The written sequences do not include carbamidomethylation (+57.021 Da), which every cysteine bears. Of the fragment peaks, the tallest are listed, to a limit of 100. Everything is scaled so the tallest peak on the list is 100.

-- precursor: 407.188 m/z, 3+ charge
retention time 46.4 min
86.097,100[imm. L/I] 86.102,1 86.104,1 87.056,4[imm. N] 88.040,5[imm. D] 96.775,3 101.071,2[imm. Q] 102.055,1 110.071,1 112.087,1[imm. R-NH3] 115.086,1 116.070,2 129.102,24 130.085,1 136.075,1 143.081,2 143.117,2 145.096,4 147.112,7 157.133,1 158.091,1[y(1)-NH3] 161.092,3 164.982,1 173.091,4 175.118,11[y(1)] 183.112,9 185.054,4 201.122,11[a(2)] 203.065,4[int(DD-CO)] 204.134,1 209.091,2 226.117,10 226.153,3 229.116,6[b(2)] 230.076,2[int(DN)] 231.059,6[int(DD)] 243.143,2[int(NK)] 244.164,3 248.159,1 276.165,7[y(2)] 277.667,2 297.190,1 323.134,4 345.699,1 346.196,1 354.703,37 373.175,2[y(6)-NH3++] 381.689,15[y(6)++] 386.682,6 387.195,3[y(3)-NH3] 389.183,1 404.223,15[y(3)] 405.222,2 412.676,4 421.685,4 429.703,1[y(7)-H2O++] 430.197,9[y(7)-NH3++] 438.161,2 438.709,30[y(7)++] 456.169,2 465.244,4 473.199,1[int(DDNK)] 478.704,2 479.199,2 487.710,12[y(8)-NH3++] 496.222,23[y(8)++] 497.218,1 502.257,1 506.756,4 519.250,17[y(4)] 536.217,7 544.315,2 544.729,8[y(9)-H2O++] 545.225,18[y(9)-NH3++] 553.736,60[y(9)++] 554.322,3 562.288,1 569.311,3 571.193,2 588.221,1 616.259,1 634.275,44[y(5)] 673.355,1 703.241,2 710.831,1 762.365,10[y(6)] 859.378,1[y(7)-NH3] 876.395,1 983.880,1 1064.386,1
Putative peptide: LDDNKDDQTR - 0.99
Modified residues: none
Theoretical neutral mass: 1218.5477 Da
Share of listed intensity explained: 68%
Backbone bonds with an ion: 9 of 9
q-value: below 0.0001
Neutral mass: 1218.542 Da

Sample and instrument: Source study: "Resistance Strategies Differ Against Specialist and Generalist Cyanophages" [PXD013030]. Experimental condition: organism: Synechococcus; treatment: cyanophage infection. Digested with trypsin. These are HCD spectra acquired on Q Exactive.